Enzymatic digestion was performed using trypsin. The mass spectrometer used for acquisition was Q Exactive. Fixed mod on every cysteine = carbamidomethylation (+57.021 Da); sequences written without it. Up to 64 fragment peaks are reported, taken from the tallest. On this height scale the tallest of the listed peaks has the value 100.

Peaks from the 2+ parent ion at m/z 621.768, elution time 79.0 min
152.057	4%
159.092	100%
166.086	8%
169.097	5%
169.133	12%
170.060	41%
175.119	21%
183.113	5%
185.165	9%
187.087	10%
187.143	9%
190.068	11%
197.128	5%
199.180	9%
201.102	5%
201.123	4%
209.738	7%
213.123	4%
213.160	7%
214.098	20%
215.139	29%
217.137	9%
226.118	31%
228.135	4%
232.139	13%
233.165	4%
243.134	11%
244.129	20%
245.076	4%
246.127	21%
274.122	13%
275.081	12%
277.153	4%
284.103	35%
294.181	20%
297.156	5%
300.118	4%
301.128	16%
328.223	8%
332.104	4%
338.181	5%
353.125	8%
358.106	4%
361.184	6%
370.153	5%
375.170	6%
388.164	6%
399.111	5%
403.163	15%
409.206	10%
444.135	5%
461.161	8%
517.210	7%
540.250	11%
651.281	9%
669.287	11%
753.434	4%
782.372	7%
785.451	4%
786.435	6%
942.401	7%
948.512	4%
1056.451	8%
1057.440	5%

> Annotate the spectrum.
immonium W 159.092; y1+ 166.086; y2-NH3+ 277.153; b2-NH3+ 284.103; y2+ 294.181; b2+ 301.128; internal-MDK 375.170; internal-NCI 388.164; internal-CIE 403.163; y3+ 409.206; b3-NH3+ 444.135; b3+ 461.161; internal-NCIE 517.210; y4+ 540.250; y5-H2O+ 651.281; y5+ 669.287; y6+ 782.372; y7+ 942.401; y8+ 1056.451

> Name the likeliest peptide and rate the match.
WNCIEMDKF (almost certain, 99%)

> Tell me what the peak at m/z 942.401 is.
At m/z 942.401 the ion is y7+, which denotes the last 7 residues (CIEMDKF), charge 1+.

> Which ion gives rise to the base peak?
Ion: immonium W. m/z: 159.092. Corresponds to the immonium ion of tryptophan.

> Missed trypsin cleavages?
1: after K8.

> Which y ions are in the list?
y1, y2, y3, y4, y5, y6, y7 and y8.